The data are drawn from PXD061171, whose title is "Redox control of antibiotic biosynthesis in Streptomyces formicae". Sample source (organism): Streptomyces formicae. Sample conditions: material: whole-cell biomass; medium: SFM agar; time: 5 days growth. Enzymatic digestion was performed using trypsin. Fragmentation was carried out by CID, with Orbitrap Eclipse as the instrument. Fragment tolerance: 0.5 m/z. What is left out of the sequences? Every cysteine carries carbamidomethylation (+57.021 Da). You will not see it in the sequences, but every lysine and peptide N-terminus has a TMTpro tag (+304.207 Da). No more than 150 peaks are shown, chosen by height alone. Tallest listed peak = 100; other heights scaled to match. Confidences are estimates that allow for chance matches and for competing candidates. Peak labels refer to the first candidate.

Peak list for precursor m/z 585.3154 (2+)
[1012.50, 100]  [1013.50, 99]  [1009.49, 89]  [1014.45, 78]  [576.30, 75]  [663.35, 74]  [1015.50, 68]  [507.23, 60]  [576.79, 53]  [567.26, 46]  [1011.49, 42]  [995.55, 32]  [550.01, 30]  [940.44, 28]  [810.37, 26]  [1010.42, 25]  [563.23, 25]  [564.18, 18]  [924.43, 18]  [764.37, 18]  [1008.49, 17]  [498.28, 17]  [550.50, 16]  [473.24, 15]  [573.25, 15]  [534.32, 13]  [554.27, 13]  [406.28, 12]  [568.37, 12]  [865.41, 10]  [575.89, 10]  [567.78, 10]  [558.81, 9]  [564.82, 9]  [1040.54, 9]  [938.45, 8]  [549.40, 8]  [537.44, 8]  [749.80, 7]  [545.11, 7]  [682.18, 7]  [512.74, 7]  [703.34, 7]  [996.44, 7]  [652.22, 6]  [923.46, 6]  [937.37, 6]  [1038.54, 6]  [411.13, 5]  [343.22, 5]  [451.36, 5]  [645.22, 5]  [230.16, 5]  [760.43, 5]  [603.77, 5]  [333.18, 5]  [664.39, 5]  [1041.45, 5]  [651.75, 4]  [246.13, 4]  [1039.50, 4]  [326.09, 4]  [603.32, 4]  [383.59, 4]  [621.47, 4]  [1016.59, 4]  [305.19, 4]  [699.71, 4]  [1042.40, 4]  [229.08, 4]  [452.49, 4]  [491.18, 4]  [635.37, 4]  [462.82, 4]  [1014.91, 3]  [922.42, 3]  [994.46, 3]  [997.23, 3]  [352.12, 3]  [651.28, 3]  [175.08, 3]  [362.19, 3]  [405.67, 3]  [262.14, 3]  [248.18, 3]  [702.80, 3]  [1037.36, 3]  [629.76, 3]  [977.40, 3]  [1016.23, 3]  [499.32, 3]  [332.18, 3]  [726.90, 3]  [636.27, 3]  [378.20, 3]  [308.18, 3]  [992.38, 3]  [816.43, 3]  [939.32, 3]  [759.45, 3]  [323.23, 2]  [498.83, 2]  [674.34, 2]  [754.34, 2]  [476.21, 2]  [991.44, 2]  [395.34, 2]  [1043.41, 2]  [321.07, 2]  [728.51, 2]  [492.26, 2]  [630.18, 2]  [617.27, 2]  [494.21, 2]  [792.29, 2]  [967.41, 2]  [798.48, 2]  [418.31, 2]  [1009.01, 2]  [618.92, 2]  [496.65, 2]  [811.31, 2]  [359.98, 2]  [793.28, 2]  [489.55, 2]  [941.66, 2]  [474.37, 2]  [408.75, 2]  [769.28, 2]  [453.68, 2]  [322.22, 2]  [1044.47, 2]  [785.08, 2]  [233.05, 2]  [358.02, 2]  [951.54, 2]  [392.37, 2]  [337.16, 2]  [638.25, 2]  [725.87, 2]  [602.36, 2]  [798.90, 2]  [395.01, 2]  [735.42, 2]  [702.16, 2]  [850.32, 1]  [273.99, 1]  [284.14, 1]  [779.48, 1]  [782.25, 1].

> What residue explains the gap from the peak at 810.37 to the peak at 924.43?
Taking the difference yields 114.06, in agreement with asparagine (N), residue mass 114.04.

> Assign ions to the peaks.
  175.08 y1
  246.13 y2
  507.23 y4
  764.37 y6
  406.28 b1
  534.32 b2
  663.35 b3
  810.37 b4
  924.43 b5
  995.55 b6
  229.08 y2-NH3
  378.20 a1
  635.37 a3
  576.30 parent-H2O++
  664.39 b3 isotope
  811.31 b4 isotope
  996.44 b6 isotope

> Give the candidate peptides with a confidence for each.
TQEFNAR
Conf.: 99%

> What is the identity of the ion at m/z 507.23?
m/z 507.23: y4, the last 4 residues (FNAR), charge 1+.

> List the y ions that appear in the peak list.
y1, y2, y4 and y6.